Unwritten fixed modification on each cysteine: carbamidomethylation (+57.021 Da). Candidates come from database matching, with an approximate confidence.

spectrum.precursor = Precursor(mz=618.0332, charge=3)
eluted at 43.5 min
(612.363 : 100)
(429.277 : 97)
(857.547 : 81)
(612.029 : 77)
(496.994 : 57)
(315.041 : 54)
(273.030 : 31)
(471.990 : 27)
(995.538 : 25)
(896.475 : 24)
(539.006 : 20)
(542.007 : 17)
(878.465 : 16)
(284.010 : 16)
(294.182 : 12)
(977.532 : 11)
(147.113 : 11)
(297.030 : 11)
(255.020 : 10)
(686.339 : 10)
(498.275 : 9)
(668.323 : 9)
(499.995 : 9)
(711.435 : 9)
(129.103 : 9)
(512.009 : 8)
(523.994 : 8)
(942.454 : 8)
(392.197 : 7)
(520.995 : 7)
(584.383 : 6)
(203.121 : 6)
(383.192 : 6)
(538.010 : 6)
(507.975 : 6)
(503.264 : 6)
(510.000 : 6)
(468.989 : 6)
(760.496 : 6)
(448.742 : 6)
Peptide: EAEDKIPLVPSKVSVIK - 0.90
PTMs: none; Chemical formula: C84H146N20O26; Calculated monoisotopic mass: 1851.0717 Da; Precursor error: +3.3 ppm; Explained intensity: 59%; Bond coverage: 6 of 16; Observed mass: 1851.078 Da
Annotated peaks:
129.103,y1-H2O
147.113,y1
383.192,b7-H2O²⁺
392.197,b7²⁺
429.277,y8²⁺
448.742,b8²⁺
498.275,b9²⁺
612.029,precursor-H2O³⁺
612.363,precursor-NH3³⁺
668.323,b6-H2O
686.339,b6
760.496,y7
857.547,y8
878.465,b8-H2O
896.475,b8
977.532,b9-H2O
995.538,b9

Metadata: The sample material stems from Homo sapiens. Protein digestion was performed with trypsin. Method used for fragmentation: HCD.